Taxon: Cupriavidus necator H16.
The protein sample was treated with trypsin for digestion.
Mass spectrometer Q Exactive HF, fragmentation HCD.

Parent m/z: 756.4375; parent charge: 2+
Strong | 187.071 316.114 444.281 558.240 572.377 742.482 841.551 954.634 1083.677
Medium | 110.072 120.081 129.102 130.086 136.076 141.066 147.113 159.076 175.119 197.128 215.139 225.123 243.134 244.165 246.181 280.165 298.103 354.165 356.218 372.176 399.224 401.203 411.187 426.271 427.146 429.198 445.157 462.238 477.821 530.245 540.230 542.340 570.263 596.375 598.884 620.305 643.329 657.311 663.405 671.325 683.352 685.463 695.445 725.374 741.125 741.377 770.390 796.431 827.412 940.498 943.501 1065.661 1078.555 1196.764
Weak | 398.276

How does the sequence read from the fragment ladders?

Precursor at m/z 756.4375 and 2+, hence neutral mass 1510.860 Da.

Starting from water plus a proton (19.018), the y series reads from the C-terminus:
y1 147.113: +128.095 = K
y2 246.181: +99.068 = V
y4 444.281: +198.100 = a gap that could be P + T
y5 572.377: +128.096 = K
y6 685.463: +113.086 = L/I
y7 742.482: +57.019 = G
y8 841.551: +99.069 = V
y9 954.634: +113.083 = L/I
y10 1083.677: +129.043 = E
y11 1196.764: +113.087 = L/I
How far from the last y ion to MH+? 315.10 = a gap that could be E + W

We read the b series from the N-terminus, starting from a proton (1.007):
b? 187.071: +186.064 = a gap that could be W, or A + D, or E + G
b? 316.114: +129.043 = E
b? 429.198: +113.084 = L/I
b? 558.240: +129.042 = E
b? 671.325: +113.085 = L/I
b? 770.390: +99.065 = V
b? 827.412: +57.022 = G
b? 940.498: +113.086 = L/I

These steps get as far as <gap 186.064>ELELVGLK<gap 198.100>VK, leaving the gaps open. L = Leu or Ile.

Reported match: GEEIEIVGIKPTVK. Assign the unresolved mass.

186.064 = GE (calculated 186.064)
198.100 = PT (calculated 198.100)
The peptide's calculated mass is 1510.861 Da.

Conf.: 0.99
Explained peaks: 147.113 [y1], 246.181 [y2], 444.281 [y4], 572.377 [y5], 685.463 [y6], 742.482 [y7], 841.551 [y8], 954.634 [y9], 477.821 [y9^2], 1083.677 [y10], 542.340 [y10^2], 1196.764 [y11], 598.884 [y11^2], 663.405 [y12^2], 187.071 [b2], 316.114 [b3], 429.198 [b4], 558.240 [b5], 671.325 [b6], 770.390 [b7], 827.412 [b8], 940.498 [b9], 129.102 [y1-H2O], 130.086 [y1-NH3], 426.271 [y4-H2O], 1065.661 [y10-H2O], 298.103 [b3-H2O], 411.187 [b4-H2O], 540.230 [b5-H2O], 159.076 [a2], 401.203 [a4], 530.245 [a5], 643.329 [a6], 215.139 [int. EI-CO], 225.123 [int. EI-H2O], 243.134 [int. EI], 354.165 [int. EEI-H2O], 356.218 [int. IEI], 372.176 [int. EEI], 398.276 [int. VGIK], 399.224 [int. EIVG]